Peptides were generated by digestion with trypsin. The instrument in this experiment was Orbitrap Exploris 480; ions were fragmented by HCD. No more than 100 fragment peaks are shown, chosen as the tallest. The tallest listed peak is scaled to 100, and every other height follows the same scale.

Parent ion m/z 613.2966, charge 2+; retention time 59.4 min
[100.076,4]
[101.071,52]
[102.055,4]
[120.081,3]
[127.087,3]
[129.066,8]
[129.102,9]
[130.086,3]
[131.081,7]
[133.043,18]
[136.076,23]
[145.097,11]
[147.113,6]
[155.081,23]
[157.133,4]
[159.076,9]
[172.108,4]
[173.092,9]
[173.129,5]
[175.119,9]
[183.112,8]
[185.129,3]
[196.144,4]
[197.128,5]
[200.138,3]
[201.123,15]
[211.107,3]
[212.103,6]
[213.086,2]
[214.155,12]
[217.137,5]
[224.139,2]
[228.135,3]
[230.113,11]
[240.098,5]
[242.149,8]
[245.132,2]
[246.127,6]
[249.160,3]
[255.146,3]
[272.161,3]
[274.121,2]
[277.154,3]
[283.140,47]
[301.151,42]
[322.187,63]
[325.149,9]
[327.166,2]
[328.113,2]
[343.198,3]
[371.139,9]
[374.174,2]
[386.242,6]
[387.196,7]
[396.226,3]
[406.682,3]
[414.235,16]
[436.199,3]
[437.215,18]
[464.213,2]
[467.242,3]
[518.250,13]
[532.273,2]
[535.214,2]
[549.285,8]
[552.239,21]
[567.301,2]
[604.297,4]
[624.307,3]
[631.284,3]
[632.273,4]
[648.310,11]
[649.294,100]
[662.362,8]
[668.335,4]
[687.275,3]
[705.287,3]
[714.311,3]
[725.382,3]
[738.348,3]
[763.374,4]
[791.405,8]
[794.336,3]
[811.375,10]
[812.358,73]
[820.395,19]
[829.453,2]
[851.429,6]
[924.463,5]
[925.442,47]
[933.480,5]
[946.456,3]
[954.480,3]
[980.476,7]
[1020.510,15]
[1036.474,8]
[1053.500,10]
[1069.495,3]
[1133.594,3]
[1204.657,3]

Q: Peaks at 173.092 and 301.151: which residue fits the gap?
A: Delta = 128.059; match: glutamine (Q) (residue mass 128.059).

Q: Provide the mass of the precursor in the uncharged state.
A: M = (m/z − 1.00728) × 2 = 1224.579 Da.

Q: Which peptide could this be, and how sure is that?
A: ATQIYPN(deam)DFR
Match confidence: very high, 99%
Other candidates: -

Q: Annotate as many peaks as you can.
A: 649.294 = y5 | 812.358 = y6 | 322.187 = y2 | 101.071 = imm Q | 283.140 = b3-H2O | 925.442 = y7 | 301.151 = b3 | 136.076 = imm Y | 155.081 = b2-H2O | 552.239 = y4 | 437.215 = y3 | 414.235 = b4 | 518.250 = y8-H2O 2+ | 214.155 = int. QI-CO | 230.113 = int. TQ | 145.097 = a2 | 1053.500 = y8 | 173.092 = b2 | 325.149 = y5 2+ | 175.119 = y1 | 242.149 = int. QI | 1036.474 = y8-NH3 | 386.242 = a4 | 212.103 = int. TQ-H2O | 604.297 = p-H2O 2+ | 632.273 = y5-NH3 | 120.081 = imm F | 343.198 = int. TQI | 396.226 = b4-H2O | 277.154 = int. IY | 631.284 = y5-H2O | 406.682 = y6 2+ | 249.160 = int. IY-CO | 535.214 = y4-NH3 | 328.113 = int. PN(deam)D | 213.086 = int. PN(deam)

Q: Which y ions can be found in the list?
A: y1, y2, y3, y4, y5, y6, y7 and y8.